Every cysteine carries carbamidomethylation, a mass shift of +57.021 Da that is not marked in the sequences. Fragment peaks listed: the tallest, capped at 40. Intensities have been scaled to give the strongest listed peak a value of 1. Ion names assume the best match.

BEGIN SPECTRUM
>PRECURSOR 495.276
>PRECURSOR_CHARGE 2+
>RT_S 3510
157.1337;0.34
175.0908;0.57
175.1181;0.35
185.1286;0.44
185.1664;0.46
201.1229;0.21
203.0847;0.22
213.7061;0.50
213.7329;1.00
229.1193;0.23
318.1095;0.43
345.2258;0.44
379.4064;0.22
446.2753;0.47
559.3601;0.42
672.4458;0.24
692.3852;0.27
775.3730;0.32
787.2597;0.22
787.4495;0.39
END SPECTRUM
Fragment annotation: 175.1181 is y1; 446.2753 is y4; 559.3601 is y5; 672.4458 is y6; 203.0847 is b2; 318.1095 is b3; 175.0908 is a2
ID: AMDLILTGR
ID confidence: firm
Mods: none
Formula: C42H76N12O13S
Monoisotopic mass: 988.5376 Da
Intensity explained: 35%
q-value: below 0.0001
From protein: Probable enoyl-CoA hydratase EchA8 (echA8, P9WNN9)
Protein positions: 155-163
Species: Mycobacterium tuberculosis

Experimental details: The sample analysed here came from Mycobacterium tuberculosis. Protease used: trypsin. Source instrument: Q Exactive.